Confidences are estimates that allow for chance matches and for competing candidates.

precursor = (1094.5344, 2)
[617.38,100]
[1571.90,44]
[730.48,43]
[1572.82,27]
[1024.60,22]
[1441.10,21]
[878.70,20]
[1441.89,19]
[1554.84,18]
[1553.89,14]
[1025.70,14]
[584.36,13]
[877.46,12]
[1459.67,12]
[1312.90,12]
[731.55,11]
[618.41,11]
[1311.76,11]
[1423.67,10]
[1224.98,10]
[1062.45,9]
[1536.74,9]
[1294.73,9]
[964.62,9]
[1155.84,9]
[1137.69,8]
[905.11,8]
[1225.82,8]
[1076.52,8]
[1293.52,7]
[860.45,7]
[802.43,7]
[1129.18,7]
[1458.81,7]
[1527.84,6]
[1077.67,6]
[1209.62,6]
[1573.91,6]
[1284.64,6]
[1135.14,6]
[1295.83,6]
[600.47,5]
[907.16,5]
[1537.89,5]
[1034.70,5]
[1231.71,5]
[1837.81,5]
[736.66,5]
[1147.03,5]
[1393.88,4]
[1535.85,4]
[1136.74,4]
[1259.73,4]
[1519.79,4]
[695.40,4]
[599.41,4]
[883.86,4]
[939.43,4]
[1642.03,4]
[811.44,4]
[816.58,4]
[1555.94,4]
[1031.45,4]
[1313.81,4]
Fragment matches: y6+ at 617.38; y7+ at 730.48; y9+ at 1024.60; y10+ at 1137.69; y11+ at 1224.98; y14+ at 1553.89; b9+ at 964.62; b13+ at 1458.81; b14+ at 1571.90; y6-H2O+ at 599.41; y6-NH3+ at 600.47; y13-NH3+ at 1423.67; y14-H2O+ at 1535.85; y14-NH3+ at 1536.74; b14-NH3+ at 1554.84; b8+ or y8+ at 877.46; b12-NH3+ or y12-NH3+ at 1294.73; y12+ or b12+ at 1311.76; y7+ 13C at 731.55; y9+ 13C at 1025.70; y11+ 13C at 1225.82; y14-NH3+ 13C at 1537.89; b14-NH3+ 13C at 1555.94; b14+ 13C at 1572.82
Putative peptide: SNSMQSIESSLFFIPASTNK (confidence 90%)
Modified residues: none | Elemental formula: C95H150N24O33S | Precursor mass error: +1.1 ppm | Share of listed intensity explained: 59% | Backbone bonds with an ion: 6 of 19 | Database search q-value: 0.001 | Protein match: Laminin egflike (Domains iii and v) domain containing protein (ACA1_390170, L8GPZ0) | Location: 497-516 | Organism: Acanthamoeba castellanii | Neutral mass: 2187.054 Da

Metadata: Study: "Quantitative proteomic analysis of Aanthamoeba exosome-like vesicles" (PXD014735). Derived from Acanthamoeba castellanii. The study characterises extracellular vesicles released by the free-living amoeba Acanthamoeba castellanii and tests their effects on host cells. Vesicles purified from culture supernatant were profiled by label-free LC-MS/MS proteomics in a single run. Sample details: strain: ATCC 30010; material: extracellular vesicles from culture supernatant; medium: PYG medium (proteose peptone yeast extract glucose); extract: exosome-like vesicle protein, trypsin digest, desalted. The digesting enzyme was trypsin. The instrument was LTQ Orbitrap, and the fragmentation method was CID. MS2 resolution: low (0.5 m/z tolerance).